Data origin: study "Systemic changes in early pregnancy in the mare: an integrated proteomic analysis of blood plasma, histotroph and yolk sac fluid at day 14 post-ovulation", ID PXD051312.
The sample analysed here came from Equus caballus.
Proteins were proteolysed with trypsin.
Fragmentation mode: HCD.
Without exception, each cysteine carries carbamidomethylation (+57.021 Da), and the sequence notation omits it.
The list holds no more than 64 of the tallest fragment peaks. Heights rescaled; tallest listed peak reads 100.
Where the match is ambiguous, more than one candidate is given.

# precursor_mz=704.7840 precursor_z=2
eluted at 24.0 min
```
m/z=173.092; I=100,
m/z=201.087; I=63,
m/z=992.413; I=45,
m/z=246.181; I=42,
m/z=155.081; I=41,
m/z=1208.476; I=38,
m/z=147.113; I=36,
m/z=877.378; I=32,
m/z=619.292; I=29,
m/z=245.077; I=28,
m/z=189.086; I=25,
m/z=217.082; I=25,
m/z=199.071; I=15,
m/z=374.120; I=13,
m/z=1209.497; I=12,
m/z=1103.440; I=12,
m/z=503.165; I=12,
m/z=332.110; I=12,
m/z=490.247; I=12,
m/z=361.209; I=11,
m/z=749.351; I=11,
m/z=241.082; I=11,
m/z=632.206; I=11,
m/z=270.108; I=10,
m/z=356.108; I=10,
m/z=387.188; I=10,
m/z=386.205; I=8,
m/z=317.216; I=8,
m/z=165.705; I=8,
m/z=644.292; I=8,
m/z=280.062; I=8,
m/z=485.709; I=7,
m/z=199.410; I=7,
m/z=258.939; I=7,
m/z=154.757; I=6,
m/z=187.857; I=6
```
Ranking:
  AESEDEEEEDVK [99%]
Calculated mass: 1407.5525 Da; Bond coverage: 8 of 11; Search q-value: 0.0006
Annotation: y1 147.11 | a2 173.09 | int. ES-CO 189.09 | int. ES-H2O 199.07 | b2 201.09 | int. ES 217.08 | int. ED 245.08 | y2 246.18 | b3-H2O 270.11 | int. SED 332.11 | int. EDE-H2O 356.11 | y3 361.21 | int. EDE 374.12 | y4 490.25 | int. EDEE 503.17 | y5 619.29 | y7 877.38 | y8 992.41 | y9-H2O 1103.44 | y10 1208.48